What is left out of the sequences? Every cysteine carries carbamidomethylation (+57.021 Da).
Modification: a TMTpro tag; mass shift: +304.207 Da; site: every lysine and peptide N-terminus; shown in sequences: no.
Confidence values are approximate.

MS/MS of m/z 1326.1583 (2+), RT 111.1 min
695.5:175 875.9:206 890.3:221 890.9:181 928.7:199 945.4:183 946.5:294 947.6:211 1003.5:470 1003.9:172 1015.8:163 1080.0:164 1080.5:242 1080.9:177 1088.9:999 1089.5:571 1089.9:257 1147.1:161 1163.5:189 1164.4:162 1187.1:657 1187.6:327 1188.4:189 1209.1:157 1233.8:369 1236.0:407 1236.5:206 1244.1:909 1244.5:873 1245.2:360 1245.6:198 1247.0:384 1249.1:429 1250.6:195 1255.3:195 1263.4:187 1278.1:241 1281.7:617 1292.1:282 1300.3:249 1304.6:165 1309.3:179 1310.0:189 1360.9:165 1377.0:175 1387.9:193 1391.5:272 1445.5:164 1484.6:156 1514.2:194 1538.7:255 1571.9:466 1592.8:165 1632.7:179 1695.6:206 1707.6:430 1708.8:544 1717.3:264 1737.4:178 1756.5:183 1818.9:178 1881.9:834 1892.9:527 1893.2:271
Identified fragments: -
Suggested sequence: no reliable match
Neutral mass: 2650.302 Da

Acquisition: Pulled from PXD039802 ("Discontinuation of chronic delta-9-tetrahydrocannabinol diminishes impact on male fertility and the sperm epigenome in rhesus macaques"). The sample under study is from Macaca mulatta. Conditions of this sample: run type: fraction series; material: seminal fluid; mixed conditions: pre-THC, moderate THC, heavy THC and post-discontinuation samples plus pooled reference. Enzymatic digestion was performed using trypsin. Instrument used: Orbitrap Fusion. Fragment masses are of low resolution, good to about 0.5 m/z.